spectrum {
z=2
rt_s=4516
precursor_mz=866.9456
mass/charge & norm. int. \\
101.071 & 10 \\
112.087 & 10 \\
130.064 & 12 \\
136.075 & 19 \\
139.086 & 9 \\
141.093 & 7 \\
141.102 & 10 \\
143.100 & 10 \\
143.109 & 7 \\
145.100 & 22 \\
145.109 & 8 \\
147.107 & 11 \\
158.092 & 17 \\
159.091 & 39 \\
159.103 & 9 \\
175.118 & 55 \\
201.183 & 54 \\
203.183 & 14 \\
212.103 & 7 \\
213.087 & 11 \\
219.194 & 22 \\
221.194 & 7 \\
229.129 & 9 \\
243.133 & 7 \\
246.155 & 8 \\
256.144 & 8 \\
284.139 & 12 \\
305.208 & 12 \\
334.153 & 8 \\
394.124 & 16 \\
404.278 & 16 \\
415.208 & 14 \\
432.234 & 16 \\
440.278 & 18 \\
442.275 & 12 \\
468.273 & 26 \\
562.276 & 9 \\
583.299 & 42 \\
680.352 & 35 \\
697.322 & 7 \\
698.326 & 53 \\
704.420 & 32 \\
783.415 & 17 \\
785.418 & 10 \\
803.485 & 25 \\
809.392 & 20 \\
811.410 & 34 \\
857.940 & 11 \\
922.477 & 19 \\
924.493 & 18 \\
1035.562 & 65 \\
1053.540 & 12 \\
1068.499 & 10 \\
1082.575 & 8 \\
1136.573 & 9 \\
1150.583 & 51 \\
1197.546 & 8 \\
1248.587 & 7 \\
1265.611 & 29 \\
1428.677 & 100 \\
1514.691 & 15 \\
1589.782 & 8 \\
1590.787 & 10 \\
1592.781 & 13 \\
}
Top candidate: [+304.2054]-YDDLLETFWAR
Estimated confidence: 99%
PTMs: an iTRAQ 8-plex tag on the N-terminus
Elemental formula: C74[13C]7H117N18[15N]O23
Theoretical neutral mass: 1731.8775 Da
Error: -0.5 ppm
Intensity explained: 55%
Bonds covered: 9 of 10
Protein match: peptide-methionine (S)-S-oxide reductase (LOC123128267, A0A3B5YXL9)
Residues: 161-171
Taxon: Triticum aestivum
Measured neutral mass: 1731.877 Da
Interpreted peaks:
mz,ion
1035.562,y8
175.118,y1
698.326,b3
1150.583,y9
583.299,b2
159.091,immonium W
680.352,y5
811.410,b4
1265.611,y10
468.273,b1
809.392,y6
922.477,y7
136.075,immonium Y
440.278,a1
924.493,b5
158.092,y1-NH3
783.415,a4
432.234,y3
415.208,y3-NH3
1053.540,b6
857.940,prec-H2O++
112.087,immonium R-NH3
1136.573,b7-H2O
562.276,y4-NH3
229.129,y2-NH3
334.153,int(FW)
246.155,y2
243.133,int(LE)
1248.587,y10-NH3

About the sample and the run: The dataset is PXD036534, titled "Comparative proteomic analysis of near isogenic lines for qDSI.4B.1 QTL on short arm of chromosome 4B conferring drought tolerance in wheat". The sample was prepared from Triticum aestivum. Conditions of this sample: strain: near-isogenic line pair qDSI.4B.1-8; material: flag leaf; time: 7 days after anthesis; fraction: 8. Enzymatic digestion was performed using trypsin. Instrument = Q Exactive HF.